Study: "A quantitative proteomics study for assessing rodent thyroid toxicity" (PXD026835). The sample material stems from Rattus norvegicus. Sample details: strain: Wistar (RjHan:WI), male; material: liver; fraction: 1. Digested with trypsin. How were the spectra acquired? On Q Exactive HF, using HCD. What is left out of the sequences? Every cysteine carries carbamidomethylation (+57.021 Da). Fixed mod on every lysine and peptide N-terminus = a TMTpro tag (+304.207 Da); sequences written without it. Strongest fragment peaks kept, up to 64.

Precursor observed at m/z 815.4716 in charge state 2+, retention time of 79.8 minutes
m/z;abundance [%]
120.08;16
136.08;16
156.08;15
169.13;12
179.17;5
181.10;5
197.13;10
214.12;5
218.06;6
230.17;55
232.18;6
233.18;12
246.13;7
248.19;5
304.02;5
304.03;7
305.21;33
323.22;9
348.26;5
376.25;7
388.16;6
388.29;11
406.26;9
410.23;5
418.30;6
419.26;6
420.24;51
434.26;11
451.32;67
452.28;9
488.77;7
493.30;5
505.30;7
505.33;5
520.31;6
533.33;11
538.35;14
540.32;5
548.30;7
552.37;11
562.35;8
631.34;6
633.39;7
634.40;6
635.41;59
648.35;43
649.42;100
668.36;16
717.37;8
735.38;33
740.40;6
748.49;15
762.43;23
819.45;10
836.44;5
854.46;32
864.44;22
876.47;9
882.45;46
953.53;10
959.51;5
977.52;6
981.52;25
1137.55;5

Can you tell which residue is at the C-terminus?
Lysine, symbol K.

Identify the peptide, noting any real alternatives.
{"DIDSFVPTK": "99%"}

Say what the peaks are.
y1 451.32; y2 552.37; y3 649.42; y4 748.49; b1 420.24; b2 533.33; b3 648.35; b4 735.38; b5 882.45; b6 981.52; b4-H2O 717.37; b5-H2O 864.44; a2 505.33; a5 854.46; a6 953.53; int(VP-CO) 169.13; int(VP) 197.13; imm(F) 120.08; tag ion 305.21

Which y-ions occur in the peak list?
y1, y2, y3 and y4.